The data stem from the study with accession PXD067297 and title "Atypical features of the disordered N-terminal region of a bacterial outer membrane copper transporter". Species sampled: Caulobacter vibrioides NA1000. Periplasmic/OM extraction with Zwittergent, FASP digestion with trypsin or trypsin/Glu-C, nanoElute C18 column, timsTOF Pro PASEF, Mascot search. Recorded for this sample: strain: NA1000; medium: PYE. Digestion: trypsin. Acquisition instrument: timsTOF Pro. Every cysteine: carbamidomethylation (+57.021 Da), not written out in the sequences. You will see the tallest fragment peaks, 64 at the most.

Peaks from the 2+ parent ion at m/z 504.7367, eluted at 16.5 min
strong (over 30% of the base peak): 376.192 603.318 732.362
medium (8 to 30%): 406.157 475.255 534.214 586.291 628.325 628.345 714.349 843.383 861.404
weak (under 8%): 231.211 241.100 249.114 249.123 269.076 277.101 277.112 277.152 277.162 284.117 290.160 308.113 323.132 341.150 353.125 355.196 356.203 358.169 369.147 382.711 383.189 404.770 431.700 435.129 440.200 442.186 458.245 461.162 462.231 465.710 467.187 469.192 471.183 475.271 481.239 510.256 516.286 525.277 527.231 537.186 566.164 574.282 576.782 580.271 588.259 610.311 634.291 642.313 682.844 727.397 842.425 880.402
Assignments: {"376.192": "y4", "475.255": "y5", "603.318": "y6", "732.362": "y7", "861.404": "y8", "406.157": "b3", "534.214": "b4", "586.291": "y6-NH3", "714.349": "y7-H2O", "358.169": "y7-NH3++", "843.383": "y8-H2O", "249.123": "a2"}
Possible peptides:
- FEEQVSGGR (0.99)
Chemical formula: C42H65N13O16 | Bonds covered: 5 of 8 | From protein: TolQ protein (tolQ, A0A0H3CBC4) | Position in protein: 58-66 | Species: Caulobacter vibrioides